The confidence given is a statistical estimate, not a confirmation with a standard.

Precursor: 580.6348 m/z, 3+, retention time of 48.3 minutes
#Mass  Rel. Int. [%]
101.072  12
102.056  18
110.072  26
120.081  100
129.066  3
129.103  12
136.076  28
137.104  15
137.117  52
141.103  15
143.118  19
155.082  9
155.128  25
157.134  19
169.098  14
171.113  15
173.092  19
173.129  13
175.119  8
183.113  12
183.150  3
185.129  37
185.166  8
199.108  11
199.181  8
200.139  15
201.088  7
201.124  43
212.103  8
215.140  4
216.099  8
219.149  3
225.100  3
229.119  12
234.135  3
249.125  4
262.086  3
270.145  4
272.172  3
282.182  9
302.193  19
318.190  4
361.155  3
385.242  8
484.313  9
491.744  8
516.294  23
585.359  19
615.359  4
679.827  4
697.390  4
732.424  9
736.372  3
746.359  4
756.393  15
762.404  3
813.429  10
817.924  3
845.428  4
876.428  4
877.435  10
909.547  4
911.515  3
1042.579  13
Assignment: TPALVFEHVNNTDFK(+8)
Estimated probability: 85%
Mods: a heavy SILAC label on K15
Elemental formula: C73[13C]6H118N18[15N]2O24
Calculated mass: 1738.8770 Da
Bond coverage: 7 of 14
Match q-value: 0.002
Observed mass: 1738.883 Da
What each peak is: 120.08 -> immonium F; 137.12 -> y1-H2O; 110.07 -> immonium H; 155.13 -> y1; 302.19 -> y2; 102.06 -> immonium E; 171.11 -> a2; 199.11 -> b2; 282.18 -> int PAL; 491.74 -> y8^2; 746.36 -> y6; 270.15 -> b3; 845.43 -> y7

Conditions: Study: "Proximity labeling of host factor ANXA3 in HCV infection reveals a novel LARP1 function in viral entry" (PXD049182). The protein sample was treated with trypsin for digestion. Setup: Q Exactive, HCD.